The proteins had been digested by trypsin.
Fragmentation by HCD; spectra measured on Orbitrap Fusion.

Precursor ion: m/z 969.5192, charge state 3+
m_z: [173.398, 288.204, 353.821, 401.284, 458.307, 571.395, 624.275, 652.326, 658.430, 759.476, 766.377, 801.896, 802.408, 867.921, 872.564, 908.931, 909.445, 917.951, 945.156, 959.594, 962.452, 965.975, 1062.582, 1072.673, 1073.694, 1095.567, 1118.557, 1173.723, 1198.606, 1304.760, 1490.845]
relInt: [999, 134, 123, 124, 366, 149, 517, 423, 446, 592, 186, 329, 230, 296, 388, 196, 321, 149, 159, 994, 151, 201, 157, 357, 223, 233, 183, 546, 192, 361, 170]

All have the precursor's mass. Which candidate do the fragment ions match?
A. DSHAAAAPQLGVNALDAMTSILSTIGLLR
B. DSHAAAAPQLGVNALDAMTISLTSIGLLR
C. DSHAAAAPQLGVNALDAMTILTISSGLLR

The answer is B. The counts of b and y ions that match are 17 for A, 19 for B and 15 for C.

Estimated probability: 99%
Marked peaks: y(2) = 288.204; y(3) = 401.284; y(4) = 458.307; y(5) = 571.395; b(7) = 624.275; b(14)^2 = 652.326; y(6) = 658.430; y(7) = 759.476; b(16)^2 = 766.377; b(17)^2 = 801.896; y(8) = 872.564; b(19)-H2O^2 = 908.931; b(19)-NH3^2 = 909.445; b(19)^2 = 917.951; y(9) = 959.594; b(10) = 962.452; b(20)-NH3^2 = 965.975; y(10) = 1072.673; b(12) = 1118.557; y(11) = 1173.723; y(12) = 1304.760; y(14) = 1490.845